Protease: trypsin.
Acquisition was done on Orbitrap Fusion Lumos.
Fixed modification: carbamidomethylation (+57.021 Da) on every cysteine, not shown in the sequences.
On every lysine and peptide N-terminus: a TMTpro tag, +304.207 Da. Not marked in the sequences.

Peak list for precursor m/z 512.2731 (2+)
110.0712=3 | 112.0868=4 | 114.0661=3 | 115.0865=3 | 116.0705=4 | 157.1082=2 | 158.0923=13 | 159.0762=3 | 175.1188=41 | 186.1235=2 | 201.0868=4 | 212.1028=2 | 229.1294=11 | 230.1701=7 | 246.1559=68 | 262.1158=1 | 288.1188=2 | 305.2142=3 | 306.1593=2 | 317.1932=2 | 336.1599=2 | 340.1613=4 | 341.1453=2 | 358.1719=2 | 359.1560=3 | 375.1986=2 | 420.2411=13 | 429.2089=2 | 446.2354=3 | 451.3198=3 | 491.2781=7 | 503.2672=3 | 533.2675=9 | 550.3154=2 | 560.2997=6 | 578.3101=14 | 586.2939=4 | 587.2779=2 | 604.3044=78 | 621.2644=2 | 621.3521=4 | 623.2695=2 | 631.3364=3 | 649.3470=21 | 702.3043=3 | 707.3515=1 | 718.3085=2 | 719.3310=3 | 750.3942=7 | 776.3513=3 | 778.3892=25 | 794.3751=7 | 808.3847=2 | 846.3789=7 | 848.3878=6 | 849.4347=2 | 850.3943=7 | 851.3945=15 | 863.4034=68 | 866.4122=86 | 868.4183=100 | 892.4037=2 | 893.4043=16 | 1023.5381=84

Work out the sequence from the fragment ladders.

Precursor m/z 512.2731, charge 2+, neutral mass 1022.532 Da.

y series | from C-terminus | start H2O + H+ (19.018):
y1 175.1188: +156.1010 = R
y2 246.1559: +71.0371 = A
y3 375.1986: +129.0427 = E
y4 446.2354: +71.0368 = A
y5 533.2675: +87.0321 = S
y6 604.3044: +71.0369 = A
Taking the last y ion from MH+ leaves 419.23 = D with the terminal +304.21

b series, N-terminal residue first, counted from a proton (1.007):
b1 420.2411: +419.2338 = D with the terminal +304.21
b2 491.2781: +71.0370 = A
b3 578.3101: +87.0320 = S
b4 649.3470: +71.0369 = A
b5 778.3892: +129.0422 = E
b6 849.4347: +71.0455 = A
Beyond the last b ion, up to the whole peptide (MH+, less water): 156.09 = R

The matched sequence, DASAEAR, has a theoretical mass of 1022.532 Da.

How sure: 0.99
Assigned peaks:
| m/z | ion |
|---|---|
| 1023.5381 | parent |
| 604.3044 | y6 |
| 246.1559 | y2 |
| 175.1188 | y1 |
| 778.3892 | b5 |
| 649.3470 | b4 |
| 578.3101 | b3 |
| 158.0923 | y1-NH3 |
| 420.2411 | b1 |
| 229.1294 | y2-NH3 |
| 533.2675 | y5 |
| 491.2781 | b2 |
| 750.3942 | a5 |
| 560.2997 | b3-H2O |
| 621.3521 | a4 |
| 112.0868 | immonium R-NH3 |
| 586.2939 | y6-H2O |
| 201.0868 | internal-AE |
| 446.2354 | y4 |
| 359.1560 | internal-ASAE |
| 503.2672 | parent-H2O(2+) |
| 631.3364 | b4-H2O |
| 159.0762 | internal-AS |
| 305.2142 | cleaved tag |
| 429.2089 | y4-NH3 |
| 587.2779 | y6-NH3 |
| 375.1986 | y3 |
| 550.3154 | a3 |
| 157.1082 | y1-H2O |
| 358.1719 | y3-NH3 |
| 849.4347 | b6 |
| 288.1188 | internal-SAE |